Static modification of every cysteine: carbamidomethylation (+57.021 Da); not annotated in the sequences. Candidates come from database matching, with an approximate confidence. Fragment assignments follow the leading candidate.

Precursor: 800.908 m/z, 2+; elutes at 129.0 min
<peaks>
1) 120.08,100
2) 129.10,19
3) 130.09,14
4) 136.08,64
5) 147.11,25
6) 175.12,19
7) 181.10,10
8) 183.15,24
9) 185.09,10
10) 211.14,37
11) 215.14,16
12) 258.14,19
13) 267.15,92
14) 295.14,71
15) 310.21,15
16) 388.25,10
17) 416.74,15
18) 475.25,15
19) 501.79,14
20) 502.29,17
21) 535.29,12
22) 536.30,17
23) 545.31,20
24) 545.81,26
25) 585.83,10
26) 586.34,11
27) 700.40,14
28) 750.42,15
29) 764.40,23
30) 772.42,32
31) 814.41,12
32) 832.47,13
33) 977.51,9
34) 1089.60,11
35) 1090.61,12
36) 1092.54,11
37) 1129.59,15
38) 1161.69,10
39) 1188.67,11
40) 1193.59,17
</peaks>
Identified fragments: y1 +K 147.11; y3 +LQ 388.25; y4 +M(ox) 535.29; y6 +TQ 764.40; y8 +NV 977.51; y9 +D 1092.54; y10 +T 1193.59; b2 +FF 295.14; y1-18 129.10; y1-17 130.09; y2-17 258.14; y6-64 700.40; y10-64 1129.59; a2 267.15; internal LT 215.14; imm F 120.08
Ranking:
#1 FFLTDNVTQM(ox)LQK | 99%
Cleavages seen: 8 of 12
Protein: Importin N-terminal domain-containing protein (imb-1, Q9BIB8)
Location: 849-861
Organism: Caenorhabditis elegans

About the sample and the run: The study covers Caenorhabditis elegans and Homo sapiens. Digestion of the proteins employed trypsin. Acquisition details: instrument Q Exactive HF, fragmentation HCD.